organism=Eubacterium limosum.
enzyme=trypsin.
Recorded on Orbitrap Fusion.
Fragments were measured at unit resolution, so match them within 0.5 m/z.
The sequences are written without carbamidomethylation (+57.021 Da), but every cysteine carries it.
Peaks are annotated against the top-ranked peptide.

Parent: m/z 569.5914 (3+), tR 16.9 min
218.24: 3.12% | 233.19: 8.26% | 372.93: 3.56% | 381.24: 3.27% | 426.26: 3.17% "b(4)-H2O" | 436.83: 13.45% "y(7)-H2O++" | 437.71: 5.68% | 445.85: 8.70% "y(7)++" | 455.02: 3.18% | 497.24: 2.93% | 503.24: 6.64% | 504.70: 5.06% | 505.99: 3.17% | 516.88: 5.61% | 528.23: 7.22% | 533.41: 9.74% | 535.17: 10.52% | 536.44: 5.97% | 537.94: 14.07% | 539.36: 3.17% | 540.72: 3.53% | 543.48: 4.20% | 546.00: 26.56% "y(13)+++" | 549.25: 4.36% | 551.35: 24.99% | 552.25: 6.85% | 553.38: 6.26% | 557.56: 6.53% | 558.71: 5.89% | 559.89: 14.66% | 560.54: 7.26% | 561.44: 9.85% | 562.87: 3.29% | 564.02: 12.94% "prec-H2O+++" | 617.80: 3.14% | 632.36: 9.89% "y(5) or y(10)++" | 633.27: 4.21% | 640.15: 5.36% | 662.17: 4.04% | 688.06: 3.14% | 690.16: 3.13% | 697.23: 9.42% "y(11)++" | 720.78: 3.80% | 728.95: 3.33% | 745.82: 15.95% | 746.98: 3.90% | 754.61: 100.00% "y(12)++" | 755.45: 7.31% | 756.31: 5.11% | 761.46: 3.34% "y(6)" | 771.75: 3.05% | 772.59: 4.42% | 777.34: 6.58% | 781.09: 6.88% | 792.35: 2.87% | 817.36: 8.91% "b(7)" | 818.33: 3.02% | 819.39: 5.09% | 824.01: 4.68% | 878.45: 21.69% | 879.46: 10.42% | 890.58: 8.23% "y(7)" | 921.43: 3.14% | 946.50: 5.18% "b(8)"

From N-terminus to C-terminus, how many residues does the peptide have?
Number of residues: 14.

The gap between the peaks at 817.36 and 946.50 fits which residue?
The residue mass of glutamate (E) is 129.04, which matches the gap of 129.14.

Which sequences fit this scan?
AKDEEEDEEDLKEK
Probability: 99%

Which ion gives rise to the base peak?
That's y(12)++ at m/z 754.61, in other words the last 12 residues (DEEEDEEDLKEK), charge 2+.

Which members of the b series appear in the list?
b7 and b8.

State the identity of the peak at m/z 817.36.
Ion: b(7). m/z: 817.36. Corresponds to the first 7 residues (AKDEEED), charge 1+.

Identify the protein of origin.
Segregation and condensation protein A (scpA, A0AAC9QWU6), residues 78 to 91.